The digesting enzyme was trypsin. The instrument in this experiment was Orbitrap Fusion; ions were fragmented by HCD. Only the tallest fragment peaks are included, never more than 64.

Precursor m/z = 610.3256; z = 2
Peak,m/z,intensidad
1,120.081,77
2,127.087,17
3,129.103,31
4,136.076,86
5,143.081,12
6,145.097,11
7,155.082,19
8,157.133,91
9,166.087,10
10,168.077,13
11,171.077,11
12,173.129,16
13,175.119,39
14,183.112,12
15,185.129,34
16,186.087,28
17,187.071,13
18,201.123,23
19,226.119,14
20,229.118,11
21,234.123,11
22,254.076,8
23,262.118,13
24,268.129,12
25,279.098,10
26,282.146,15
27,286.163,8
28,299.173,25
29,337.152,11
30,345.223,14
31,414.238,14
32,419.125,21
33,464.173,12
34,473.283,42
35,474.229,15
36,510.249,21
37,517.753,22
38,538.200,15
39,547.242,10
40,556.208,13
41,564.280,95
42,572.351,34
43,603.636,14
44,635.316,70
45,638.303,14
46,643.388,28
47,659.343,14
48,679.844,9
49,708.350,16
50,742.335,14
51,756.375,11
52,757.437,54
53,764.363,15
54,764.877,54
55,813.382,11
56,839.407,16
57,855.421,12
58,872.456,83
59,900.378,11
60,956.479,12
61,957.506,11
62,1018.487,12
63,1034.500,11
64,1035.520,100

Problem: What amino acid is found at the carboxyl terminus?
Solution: R = arginine.

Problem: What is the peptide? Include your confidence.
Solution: AIYDNAVQGLR
Match confidence: 99%
Next best: none in contention

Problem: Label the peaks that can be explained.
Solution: 136.076 immonium Y | 157.133 a_2 | 175.119 y_1 | 185.129 b_2 | 299.173 int(AVQ) | 345.223 y_3 | 473.283 y_4 | 572.351 y_5 | 643.388 y_6 | 757.437 y_7 | 872.456 y_8 | 1018.487 y_9-NH3 | 1035.520 y_9

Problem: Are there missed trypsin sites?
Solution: None were missed.